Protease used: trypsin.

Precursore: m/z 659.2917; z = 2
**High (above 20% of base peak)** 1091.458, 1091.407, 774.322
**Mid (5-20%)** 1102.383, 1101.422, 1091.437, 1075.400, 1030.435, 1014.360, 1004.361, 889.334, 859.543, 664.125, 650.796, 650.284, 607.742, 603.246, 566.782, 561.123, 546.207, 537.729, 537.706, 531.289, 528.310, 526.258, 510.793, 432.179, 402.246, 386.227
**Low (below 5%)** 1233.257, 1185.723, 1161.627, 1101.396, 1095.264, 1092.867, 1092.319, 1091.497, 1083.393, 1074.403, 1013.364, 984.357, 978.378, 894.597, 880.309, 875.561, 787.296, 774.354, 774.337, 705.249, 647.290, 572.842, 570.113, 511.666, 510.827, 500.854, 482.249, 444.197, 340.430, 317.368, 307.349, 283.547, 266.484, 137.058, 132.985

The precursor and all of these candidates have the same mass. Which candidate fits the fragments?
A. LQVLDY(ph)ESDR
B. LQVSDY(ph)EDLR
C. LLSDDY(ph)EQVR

Candidate C: LLSDDY(ph)EQVR. Matched ions (b and y): 0 for A, 0 for B and 8 for C.

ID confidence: 99%
Fragment ions: 402.25 -> y3; 526.26 -> b5-18; 531.29 -> y4; 546.21 -> y8^2; 561.12 -> internal SDDY(ph); 650.28 -> precursor-18^2; 774.32 -> y5; 787.30 -> b6; 889.33 -> y6; 1004.36 -> y7; 1091.41 -> y8